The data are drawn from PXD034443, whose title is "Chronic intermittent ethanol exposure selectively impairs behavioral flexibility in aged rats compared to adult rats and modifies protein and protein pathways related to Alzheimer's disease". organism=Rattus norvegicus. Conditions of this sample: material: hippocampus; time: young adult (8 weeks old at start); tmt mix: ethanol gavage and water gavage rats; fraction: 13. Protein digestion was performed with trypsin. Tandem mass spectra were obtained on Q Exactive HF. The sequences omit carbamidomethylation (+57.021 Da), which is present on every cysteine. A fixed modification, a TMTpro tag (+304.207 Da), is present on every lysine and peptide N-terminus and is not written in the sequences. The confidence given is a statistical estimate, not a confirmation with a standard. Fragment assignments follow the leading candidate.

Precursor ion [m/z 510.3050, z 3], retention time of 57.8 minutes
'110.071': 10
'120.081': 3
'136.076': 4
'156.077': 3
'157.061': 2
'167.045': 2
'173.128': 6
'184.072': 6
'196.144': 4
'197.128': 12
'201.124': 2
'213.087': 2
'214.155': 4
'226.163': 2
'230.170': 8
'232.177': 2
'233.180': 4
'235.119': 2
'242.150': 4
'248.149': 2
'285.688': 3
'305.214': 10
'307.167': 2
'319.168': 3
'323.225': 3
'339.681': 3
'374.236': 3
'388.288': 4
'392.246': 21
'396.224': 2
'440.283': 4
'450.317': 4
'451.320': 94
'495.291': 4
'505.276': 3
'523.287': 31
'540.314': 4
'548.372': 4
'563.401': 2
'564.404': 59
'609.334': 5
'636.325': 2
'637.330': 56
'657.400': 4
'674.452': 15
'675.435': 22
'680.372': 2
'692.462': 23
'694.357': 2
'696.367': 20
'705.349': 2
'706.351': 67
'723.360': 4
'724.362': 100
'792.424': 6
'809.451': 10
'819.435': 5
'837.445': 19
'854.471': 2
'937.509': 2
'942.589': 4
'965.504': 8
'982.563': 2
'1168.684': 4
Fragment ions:
- 724.36: b4
- 451.32: y1
- 706.35: b4-H2O
- 564.40: y2
- 637.33: b3
- 523.29: b2
- 692.46: y3
- 675.44: y3-NH3
- 392.25: b1
- 696.37: a4
- 837.45: b5
- 674.45: y3-H2O
- 809.45: a5
- 305.21: intact tag
- 965.50: b6
- 173.13: SL-CO internal
- 609.33: a3
- 819.44: b5-H2O
- 242.15: LQ internal
- 495.29: a2
- 214.16: LQ-CO internal
- 505.28: b2-H2O
- 201.12: SL internal
- 937.51: a6
- 226.16: y1^2+
Call: SMNSLQIK
Probability: 0.99
Modified residues: only the fixed ones | Theoretical neutral mass: 1527.8940 Da | Mass error: -0.5 ppm | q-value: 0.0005